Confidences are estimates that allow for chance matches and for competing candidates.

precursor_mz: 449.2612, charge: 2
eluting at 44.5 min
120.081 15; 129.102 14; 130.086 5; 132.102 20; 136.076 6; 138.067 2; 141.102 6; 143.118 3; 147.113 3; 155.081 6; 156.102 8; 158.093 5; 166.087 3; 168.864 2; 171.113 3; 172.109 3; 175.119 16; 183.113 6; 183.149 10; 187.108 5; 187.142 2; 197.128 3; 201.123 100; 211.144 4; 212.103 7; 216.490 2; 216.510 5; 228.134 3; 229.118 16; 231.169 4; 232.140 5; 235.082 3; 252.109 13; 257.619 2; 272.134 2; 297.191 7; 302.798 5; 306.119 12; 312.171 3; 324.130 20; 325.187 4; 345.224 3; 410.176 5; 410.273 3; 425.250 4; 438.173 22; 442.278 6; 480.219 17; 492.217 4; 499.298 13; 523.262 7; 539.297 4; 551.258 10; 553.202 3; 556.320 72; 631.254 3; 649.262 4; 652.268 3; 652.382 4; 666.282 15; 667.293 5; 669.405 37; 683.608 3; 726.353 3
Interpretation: DIIGGPIGR
P(correct): 0.99
Could also be: none
Chemical formula: C39H68N12O12
Monoisotopic mass: 896.5080 Da
Share of listed intensity explained: 53%
Cleavages seen: 7 of 8
Neutral mass: 896.508 Da
Order taken from the database: D1-I2
Peak labels: 143.12 int. IG-CO, 155.08 int. GP, 158.09 y1-NH3, 171.11 int. IG, 175.12 y1, 183.15 int. PI-CO, 201.12 a2, 211.14 int. PI, 212.10 int. GGP, 228.13 int. IGG, 229.12 b2, 232.14 y2, 325.19 int. IGGP, 345.22 y3, 425.25 y4-NH3, 442.28 y4, 499.30 y5, 539.30 y6-NH3, 556.32 y6, 652.38 y7-NH3, 669.41 y7

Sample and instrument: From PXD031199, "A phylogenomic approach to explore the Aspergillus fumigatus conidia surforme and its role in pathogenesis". Recorded for this sample: material: conidial surface peptides (trypsin shaving); medium: potato dextrose agar. For digestion, trypsin was used. Instrument: Q Exactive HF.